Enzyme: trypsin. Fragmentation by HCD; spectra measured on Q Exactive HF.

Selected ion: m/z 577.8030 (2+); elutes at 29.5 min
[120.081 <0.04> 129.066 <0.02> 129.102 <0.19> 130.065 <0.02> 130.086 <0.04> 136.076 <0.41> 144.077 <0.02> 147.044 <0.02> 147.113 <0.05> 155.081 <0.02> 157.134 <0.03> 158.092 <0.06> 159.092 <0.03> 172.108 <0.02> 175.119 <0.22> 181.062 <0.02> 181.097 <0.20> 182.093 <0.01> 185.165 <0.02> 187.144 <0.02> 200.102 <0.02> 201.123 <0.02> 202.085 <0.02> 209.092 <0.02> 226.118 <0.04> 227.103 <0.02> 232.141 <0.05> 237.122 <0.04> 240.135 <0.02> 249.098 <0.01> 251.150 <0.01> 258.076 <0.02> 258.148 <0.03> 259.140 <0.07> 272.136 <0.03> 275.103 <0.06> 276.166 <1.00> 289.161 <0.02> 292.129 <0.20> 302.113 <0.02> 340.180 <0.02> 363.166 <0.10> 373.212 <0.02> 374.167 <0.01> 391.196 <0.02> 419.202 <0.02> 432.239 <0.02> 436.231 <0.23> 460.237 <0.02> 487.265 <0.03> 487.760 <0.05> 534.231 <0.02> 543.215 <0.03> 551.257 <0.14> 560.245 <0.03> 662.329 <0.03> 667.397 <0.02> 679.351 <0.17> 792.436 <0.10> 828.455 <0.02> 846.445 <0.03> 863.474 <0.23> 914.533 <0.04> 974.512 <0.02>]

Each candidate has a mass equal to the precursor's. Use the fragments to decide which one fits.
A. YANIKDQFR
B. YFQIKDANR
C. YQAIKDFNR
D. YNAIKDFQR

The answer is C, YQAIKDFNR. Matching the b and y ions to the spectrum gives 1 for A, 2 for B, 11 for C and 1 for D.

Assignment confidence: firm
Assigned peaks:
mz,ion
120.081,Imm-F
136.076,Imm-Y
158.092,y1-NH3
172.108,int. QA-CO
175.119,y1
200.102,int. QA
272.136,y2-NH3
275.103,b2-NH3
289.161,y2
292.129,b2
340.180,y5²⁺
363.166,b3
391.196,int. KDF
419.202,y3-NH3
432.239,y7²⁺
436.231,y3
487.265,y8-H2O²⁺
487.760,y8-NH3²⁺
534.231,y4-NH3
551.257,y4
662.329,y5-NH3
679.351,y5
792.436,y6
846.445,y7-NH3
863.474,y7
974.512,y8-NH3